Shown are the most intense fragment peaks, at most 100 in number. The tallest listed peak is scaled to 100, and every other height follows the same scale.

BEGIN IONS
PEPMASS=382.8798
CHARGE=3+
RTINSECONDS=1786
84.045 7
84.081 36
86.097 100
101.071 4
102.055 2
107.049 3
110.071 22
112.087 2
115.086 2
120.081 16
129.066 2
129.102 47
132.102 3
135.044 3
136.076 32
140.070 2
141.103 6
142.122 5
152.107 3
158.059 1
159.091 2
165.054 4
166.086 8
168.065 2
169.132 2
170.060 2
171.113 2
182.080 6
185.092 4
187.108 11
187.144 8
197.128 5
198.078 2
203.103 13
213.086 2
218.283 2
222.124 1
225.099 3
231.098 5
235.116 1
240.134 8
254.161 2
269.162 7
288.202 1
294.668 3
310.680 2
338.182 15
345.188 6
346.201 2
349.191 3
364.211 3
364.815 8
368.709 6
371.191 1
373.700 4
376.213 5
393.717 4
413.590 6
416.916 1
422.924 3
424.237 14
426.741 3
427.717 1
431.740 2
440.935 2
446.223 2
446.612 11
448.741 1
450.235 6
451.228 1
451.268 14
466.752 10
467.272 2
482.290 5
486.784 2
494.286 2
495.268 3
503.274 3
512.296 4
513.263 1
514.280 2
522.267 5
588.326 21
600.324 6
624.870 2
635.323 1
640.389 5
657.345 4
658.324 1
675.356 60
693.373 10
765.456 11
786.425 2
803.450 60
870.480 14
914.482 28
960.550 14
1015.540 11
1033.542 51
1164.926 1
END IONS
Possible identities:
1. LTEKSHIRY	99%
Modified residues: none; Formula: C51H83N15O15; Calculated monoisotopic mass: 1145.6193 Da; Error: -1.5 ppm; Matched intensity: 62%; From protein: Uncharacterized protein C8orf48 (C8orf48, Q96LL4); Protein positions: 265-273; Species: Homo sapiens; Neutral mass: 1145.618 Da; Residues the ladder does not order: none
Assignments: 84.045 = E-H2O immonium, 84.081 = K-NH3 immonium, 86.097 = L/I immonium, 102.055 = E immonium, 110.071 = H immonium, 112.087 = R-NH3 immonium, 136.076 = Y immonium, 182.080 = y1, 187.144 = a2, 197.128 = b2-H2O, 203.103 = internal TE-CO, 213.086 = internal TE-H2O, 225.099 = internal SH, 231.098 = internal TE, 294.668 = y4²⁺, 338.182 = y2, 345.188 = y8³⁺, 393.717 = y6-NH3²⁺, 446.223 = internal TEKS, 451.268 = y3, 466.752 = y7²⁺, 494.286 = internal SHIR, 588.326 = y4, 657.345 = y5-H2O, 658.324 = y5-NH3, 675.356 = y5, 786.425 = y6-NH3, 803.450 = y6, 914.482 = y7-H2O, 1015.540 = y8-H2O, 1033.542 = y8

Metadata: Species of origin: Homo sapiens. Recorded for this sample: extract: MHC class I immunoprecipitated peptides. The peptides were not produced by a protease digestion step. Data were collected on orbitrap.